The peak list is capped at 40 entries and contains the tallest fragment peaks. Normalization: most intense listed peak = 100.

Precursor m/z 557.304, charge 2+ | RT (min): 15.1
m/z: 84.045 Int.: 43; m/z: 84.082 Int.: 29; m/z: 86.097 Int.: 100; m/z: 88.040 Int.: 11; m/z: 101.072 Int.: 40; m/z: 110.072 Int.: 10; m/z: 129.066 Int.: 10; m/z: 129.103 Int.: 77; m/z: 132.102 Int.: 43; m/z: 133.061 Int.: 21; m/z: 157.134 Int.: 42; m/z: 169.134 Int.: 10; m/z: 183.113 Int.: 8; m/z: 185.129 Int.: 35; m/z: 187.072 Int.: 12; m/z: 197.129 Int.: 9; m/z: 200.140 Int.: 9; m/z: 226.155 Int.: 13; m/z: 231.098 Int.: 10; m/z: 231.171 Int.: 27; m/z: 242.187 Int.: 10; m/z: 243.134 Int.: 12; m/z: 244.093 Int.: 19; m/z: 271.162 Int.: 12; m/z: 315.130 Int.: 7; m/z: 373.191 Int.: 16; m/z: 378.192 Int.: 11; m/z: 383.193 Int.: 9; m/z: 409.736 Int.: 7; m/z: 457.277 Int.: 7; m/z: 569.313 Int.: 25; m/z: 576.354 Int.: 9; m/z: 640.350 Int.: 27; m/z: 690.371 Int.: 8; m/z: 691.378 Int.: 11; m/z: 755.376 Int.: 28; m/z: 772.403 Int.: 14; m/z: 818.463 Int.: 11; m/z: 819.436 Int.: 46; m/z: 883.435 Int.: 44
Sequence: KPM(ox)PVADQVL
Estimated probability: 0.99
Alternative assignments: nothing close
PTMs: oxidation on M3
Elemental formula: C49H84N12O15S
Calculated mass: 1112.5900 Da
Cleavages seen: 7 of 9
Protein match: ATP synthase subunit alpha (atpA, A0A0K2G725)
Organism: Nitrospira moscoviensis
Order taken from the database: K1-P2, P4-V5
Fragment matches: 132.102 -> y1; 231.171 -> y2; 226.155 -> b2; 373.191 -> b3; 569.313 -> b5; 640.350 -> b6; 755.376 -> b7; 378.192 -> b7(2+); 883.435 -> b8; 576.354 -> b6-CH4SO; 691.378 -> b7-CH4SO; 819.436 -> b8-CH4SO; 315.130 -> internal ADQ; 383.193 -> internal PVAD; 84.045 -> immonium Q-NH3; 84.082 -> immonium K-NH3; 86.097 -> immonium L/I; 88.040 -> immonium D; 101.072 -> immonium Q

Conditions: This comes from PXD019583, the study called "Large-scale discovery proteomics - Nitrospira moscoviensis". Organism of origin: Nitrospira moscoviensis. Sample details: strain: M-1; genome: NZ_CP011801.1; material: cells; medium: NOB mineral salts medium with nitrite; setting: membrane bioreactor, steady state; extract: membrane protein fraction (DDM solubilised). The peptides result from digestion with chymotrypsin. MS instrument: Q Exactive.